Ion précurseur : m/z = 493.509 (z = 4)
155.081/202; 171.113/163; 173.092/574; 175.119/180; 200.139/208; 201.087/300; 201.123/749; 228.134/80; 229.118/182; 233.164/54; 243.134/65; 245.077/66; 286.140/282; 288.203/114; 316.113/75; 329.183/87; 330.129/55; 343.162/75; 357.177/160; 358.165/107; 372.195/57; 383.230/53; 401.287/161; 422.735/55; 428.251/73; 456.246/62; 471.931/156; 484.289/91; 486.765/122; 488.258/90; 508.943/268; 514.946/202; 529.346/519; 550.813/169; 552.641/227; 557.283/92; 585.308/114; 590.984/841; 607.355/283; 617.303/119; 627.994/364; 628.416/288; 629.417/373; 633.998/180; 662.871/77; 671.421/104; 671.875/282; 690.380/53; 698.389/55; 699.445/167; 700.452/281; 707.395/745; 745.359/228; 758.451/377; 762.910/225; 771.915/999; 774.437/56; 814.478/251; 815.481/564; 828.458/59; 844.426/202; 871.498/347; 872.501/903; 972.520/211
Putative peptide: AEDIEAELKKVQEQNAR
Assignment confidence: 99%
Molecular formula: C82H139N25O31 | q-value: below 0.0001 | Protein match: Trigger factor (tig, C0D191) | Location: 135-151 | Species: [Clostridium] asparagiforme | Measured neutral mass: 1970.007 Da | Order taken from the database: Q14-A16
Peak annotations: 173.092 is a2; 175.119 is y1; 200.139 is internal VQ-CO; 201.087 is b2; 201.123 is internal DI-CO; 228.134 is internal VQ; 229.118 is internal DI; 243.134 is internal IE; 245.077 is internal ED; 316.113 is b3; 330.129 is internal EAE; 357.177 is internal VQE; 471.931 is y12+++; 486.765 is y8++; 488.258 is y4; 514.946 is y13+++; 550.813 is y9++; 552.641 is y14+++; 590.984 is y15+++; 607.355 is y10++; 617.303 is y5; 633.998 is y16+++; 662.871 is y11-H2O++; 671.875 is y11++; 698.389 is y12-H2O++; 707.395 is y12++; 745.359 is y6; 762.910 is y13-H2O++; 771.915 is y13++; 828.458 is y14++; 844.426 is y7; 972.520 is y8

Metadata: Peptides were generated by digestion with trypsin. Data acquired on Orbitrap Fusion.